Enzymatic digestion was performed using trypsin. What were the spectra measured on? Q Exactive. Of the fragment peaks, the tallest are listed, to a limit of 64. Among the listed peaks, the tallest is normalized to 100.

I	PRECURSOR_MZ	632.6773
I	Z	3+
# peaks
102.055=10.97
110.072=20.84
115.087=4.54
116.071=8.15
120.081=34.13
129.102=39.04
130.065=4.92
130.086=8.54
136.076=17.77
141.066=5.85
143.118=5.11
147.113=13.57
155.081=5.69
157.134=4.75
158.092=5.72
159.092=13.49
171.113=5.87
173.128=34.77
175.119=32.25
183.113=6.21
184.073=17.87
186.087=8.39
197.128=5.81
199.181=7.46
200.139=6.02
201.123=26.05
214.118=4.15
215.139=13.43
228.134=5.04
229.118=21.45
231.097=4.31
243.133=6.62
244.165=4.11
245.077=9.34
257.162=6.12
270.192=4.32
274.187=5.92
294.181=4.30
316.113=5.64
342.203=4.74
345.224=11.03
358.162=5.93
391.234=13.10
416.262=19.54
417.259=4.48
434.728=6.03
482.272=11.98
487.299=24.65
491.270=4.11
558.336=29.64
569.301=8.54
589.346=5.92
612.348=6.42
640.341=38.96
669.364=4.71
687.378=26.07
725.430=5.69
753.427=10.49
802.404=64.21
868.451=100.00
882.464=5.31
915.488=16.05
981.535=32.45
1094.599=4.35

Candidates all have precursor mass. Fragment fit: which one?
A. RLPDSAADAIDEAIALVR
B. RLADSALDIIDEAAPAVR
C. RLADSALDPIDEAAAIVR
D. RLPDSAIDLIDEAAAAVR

Choice D, RLPDSAIDLIDEAAAAVR. b and y ion matches: 6 for A, 5 for B, 3 for C and 18 for D.

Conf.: almost certain
Fragment ions: 868.451 (b8) | 802.404 (y8) | 640.341 (b6) | 981.535 (b9) | 175.119 (y1) | 558.336 (y6) | 687.378 (y7) | 201.123 (int. ID-CO) | 487.299 (y5) | 229.118 (int. ID) | 416.262 (y4) | 915.488 (y9) | 482.272 (b4) | 345.224 (y3) | 102.055 (imm E) | 753.427 (b7) | 245.077 (int. DE) | 569.301 (b5) | 612.348 (a6) | 257.162 (y2-NH3) | 434.728 (b8++) | 358.162 (int. IDE) | 274.187 (y2) | 171.113 (int. AV) | 158.092 (y1-NH3) | 725.430 (a7) | 316.113 (int. DEA) | 143.118 (int. AV-CO) | 342.203 (int. IDL) | 669.364 (y7-H2O) | 270.192 (b2) | 214.118 (int. AAA) | 491.270 (b9++)